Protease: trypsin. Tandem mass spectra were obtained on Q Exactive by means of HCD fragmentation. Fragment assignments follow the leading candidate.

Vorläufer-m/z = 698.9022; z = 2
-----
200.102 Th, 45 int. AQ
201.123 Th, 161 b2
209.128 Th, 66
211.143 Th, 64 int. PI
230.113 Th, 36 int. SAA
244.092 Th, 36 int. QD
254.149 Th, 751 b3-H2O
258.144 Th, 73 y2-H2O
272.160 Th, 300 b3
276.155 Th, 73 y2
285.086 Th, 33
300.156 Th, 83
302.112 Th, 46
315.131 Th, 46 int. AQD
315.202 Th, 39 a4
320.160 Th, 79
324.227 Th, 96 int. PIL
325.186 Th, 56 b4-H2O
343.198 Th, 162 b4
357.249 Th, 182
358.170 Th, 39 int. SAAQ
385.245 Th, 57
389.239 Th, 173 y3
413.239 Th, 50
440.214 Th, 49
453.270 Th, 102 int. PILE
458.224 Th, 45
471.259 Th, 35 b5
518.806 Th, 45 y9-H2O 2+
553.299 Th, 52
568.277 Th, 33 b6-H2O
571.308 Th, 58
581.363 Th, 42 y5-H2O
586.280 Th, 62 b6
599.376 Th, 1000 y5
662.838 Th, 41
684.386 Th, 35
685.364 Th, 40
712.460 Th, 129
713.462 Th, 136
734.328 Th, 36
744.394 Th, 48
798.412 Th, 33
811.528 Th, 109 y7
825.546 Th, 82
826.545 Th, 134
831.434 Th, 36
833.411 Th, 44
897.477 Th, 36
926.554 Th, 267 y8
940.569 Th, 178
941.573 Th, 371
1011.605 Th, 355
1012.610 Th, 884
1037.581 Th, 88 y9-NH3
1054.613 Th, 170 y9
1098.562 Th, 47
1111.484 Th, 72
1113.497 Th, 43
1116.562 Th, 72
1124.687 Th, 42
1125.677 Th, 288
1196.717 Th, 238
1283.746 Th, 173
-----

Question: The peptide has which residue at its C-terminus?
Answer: Lysine, i.e. K.

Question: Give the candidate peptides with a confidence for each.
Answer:
1) ISAAQDIVPILEK: very likely, 95%

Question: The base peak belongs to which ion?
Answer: The ion y5 gives the peak at m/z 599.376; it corresponds to the last 5 residues (PILEK), charge 1+.

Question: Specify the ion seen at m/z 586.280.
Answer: The peak at m/z 586.280 is b6: the first 6 residues (ISAAQD), charge 1+.

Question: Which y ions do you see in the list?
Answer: y2, y3, y5, y7, y8 and y9.